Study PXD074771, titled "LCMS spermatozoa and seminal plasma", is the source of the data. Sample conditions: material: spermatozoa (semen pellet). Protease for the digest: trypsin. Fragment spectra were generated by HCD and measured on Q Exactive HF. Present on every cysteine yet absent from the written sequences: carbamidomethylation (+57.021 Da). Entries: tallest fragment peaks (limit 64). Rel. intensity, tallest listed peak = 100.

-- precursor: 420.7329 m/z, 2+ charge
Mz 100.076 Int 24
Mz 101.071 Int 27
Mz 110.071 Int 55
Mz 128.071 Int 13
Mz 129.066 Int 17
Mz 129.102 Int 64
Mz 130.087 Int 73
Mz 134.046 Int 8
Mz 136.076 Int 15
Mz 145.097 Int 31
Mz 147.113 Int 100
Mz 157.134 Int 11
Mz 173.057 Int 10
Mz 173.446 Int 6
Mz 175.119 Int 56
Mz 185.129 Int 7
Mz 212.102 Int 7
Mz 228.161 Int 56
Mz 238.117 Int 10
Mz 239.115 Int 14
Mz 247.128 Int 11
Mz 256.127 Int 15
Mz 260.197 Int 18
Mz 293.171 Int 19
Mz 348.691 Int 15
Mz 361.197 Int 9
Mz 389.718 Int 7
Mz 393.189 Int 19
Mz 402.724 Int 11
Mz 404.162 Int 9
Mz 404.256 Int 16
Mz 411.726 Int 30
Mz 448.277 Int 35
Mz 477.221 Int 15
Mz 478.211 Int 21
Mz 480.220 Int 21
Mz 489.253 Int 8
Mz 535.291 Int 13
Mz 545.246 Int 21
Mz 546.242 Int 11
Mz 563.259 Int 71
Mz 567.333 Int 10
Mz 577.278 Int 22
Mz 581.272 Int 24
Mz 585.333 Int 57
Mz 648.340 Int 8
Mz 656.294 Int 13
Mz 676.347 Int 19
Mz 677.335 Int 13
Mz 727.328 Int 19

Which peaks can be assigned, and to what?
147.113 y1; 260.197 y2; 448.277 y4; 585.333 y5; 293.171 y5 2+; 128.071 b1; 256.127 b2; 393.189 b3; 480.220 b4; 581.272 b5; 129.102 y1-H2O; 130.087 y1-NH3; 348.691 y6-NH3 2+; 238.117 b2-H2O; 563.259 b5-H2O; 676.347 b6-H2O; 100.076 a1; 411.726 precursor-H2O 2+; 101.071 imm(Q); 110.071 imm(H)

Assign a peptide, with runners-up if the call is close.
[Formyl]-VQHSTLK
Confidence in the match: 90%

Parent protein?
Beta-2-microglobulin (B2M, P30441), residues 101 to 107 (other genes whose proteins hold it: 1).